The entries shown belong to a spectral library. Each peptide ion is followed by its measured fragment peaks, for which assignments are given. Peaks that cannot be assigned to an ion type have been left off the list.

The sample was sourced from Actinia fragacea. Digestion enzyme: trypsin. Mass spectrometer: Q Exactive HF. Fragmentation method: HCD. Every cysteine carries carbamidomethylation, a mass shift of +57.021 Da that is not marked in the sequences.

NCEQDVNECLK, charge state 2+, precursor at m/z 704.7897
101.071 100 imm Q
102.055 221 imm E
129.102 346 y1-H2O+
130.086 155 y1-NH3+
133.042 216 imm C(cam)
147.112 448 y1+
244.091 132 int. QD
247.085 239 a2+
258.053 206 b2-NH3+
260.195 175 y2+
262.084 91 int. CE-CO
275.079 999 b2+
290.079 177 int. CE
387.096 103 b3-NH3+
404.121 478 b3+
420.225 503 y3+
531.257 88 y4-H2O+
549.266 316 y4+
646.285 98 y5-NH3+
647.204 88 b5+
663.309 791 y5+
762.376 569 y6+
877.403 828 y7+
987.452 112 y8-H2O+
988.434 511 y8-NH3+
1005.461 582 y8+
1116.494 197 y9-H2O+
1134.504 885 y9+
Confidence in the match: 99%

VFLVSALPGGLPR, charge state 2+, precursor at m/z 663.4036
120.081 839 imm F
175.119 90 y1+
185.165 94 int. LV-CO
213.160 62 int. LV
219.149 412 a2+
233.165 59 int. FL-CO
247.144 788 b2+
255.146 56 y2-NH3+
261.160 85 int. FL
272.172 61 y2+
360.228 365 b3+
371.229 54 int. LVSA
596.351 919 y6+
709.435 235 y7+
780.470 254 y8+
867.504 999 y9+
966.572 490 y10+
1079.656 237 y11+
Confidence in the match: 99%

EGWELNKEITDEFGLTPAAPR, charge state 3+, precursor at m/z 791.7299
102.055 120 a1+
120.081 571 imm F
159.092 378 imm W
175.119 222 y1+
187.071 105 b2+
189.087 74 int. TD-CO
197.129 78 int. IT-H2O
215.139 134 int. IT
217.082 121 int. TD
245.077 83 int. DE
256.153 181 y5++
272.173 102 y2+
373.151 79 b3+
414.246 111 y4+
502.194 101 b4+
511.299 999 y5+
587.302 76 y11++
612.346 388 y6+
725.429 125 y7+
782.452 505 y8+
929.517 174 y9+
986.454 108 b8+
1099.541 88 b9+
1122.575 141 y20++
Confidence in the match: 99%

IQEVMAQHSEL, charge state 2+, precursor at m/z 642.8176
101.071 154 imm Q
102.055 81 imm E
104.053 89 imm M
110.072 339 imm H
214.155 95 a2+
217.082 99 int. SE
225.098 135 int. HS
225.124 406 b2-NH3+
230.114 156 int. QE-CO
240.098 76 int. QE-H2O
242.150 999 b2+
243.134 78 y2-H2O+
258.109 234 int. QE
331.144 66 int. MAQ
337.163 73 int. AQH
354.141 78 int. HSE
357.176 110 int. QEV
371.192 561 b3+
424.194 71 int. AQHS
467.225 212 y4-H2O+
470.262 71 b4+
485.235 638 y4+
577.270 183 b10++
595.284 108 y5-H2O+
596.268 91 y5-NH3+
613.293 135 y5+
684.332 291 y6+
797.360 83 y7-H2O+
815.371 454 y7+
896.430 66 y8-H2O+
914.440 266 y8+
1025.471 212 y9-H2O+
1043.482 509 y9+
1154.514 162 y10-NH3+
Confidence in the match: 99%

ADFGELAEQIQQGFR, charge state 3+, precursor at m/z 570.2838
101.071 316 imm Q
102.055 203 imm E
120.081 978 imm F
158.092 63 y1-NH3+
159.077 174 a2+
173.092 58 int. AE-CO
175.119 246 y1+
185.129 83 int. LA
187.072 325 b2+
201.087 133 int. AE
205.098 99 int. FG
235.108 58 int. DF-CO
240.098 171 int. EQ-H2O
242.150 100 int. QI
243.134 70 int. EL
258.108 122 int. EQ
263.102 64 int. DF
300.155 169 int. GEL
314.171 61 int. ELA
322.187 78 y2+
329.145 105 int. AEQ
334.140 268 b3+
353.182 60 int. EQI-H2O
371.192 94 int. EQI
379.209 413 y3+
442.230 81 int. LAEQ
447.224 88 int. FGEL
449.165 55 int. DFGE
490.238 106 y4-NH3+
502.192 55 b5-H2O+
507.268 620 y4+
520.203 142 b5+
618.299 285 y5-NH3+
633.289 160 b6+
635.326 999 y5+
704.322 95 b7+
748.410 470 y6+
833.365 62 b8+
859.443 121 y7-NH3+
876.468 266 y7+
1005.509 188 y8+
1076.546 152 y9+
Confidence in the match: 99%

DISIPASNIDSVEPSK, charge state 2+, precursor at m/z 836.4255
129.102 70 y1-H2O+
130.086 36 y1-NH3+
141.102 55 int. PA-CO
147.112 59 y1+
169.097 53 int. PA
185.091 35 int. PS
201.123 316 a2+
228.134 64 int. NI
229.117 344 b2+
298.138 761 b3-H2O+
316.149 352 b3+
331.196 181 y3+
411.222 134 b4-H2O+
442.227 52 y4-H2O+
460.239 35 y4+
483.254 82 int. PASNI
598.279 59 int. PASNID
622.308 263 y12++
646.335 71 y6+
761.363 74 y7+
827.408 41 prec-H2O++
988.486 44 y9+
1075.520 86 y10+
1146.553 59 y11+
1225.602 39 y12-H2O+
1243.611 999 y12+
1443.710 38 y14+
Confidence in the match: 99%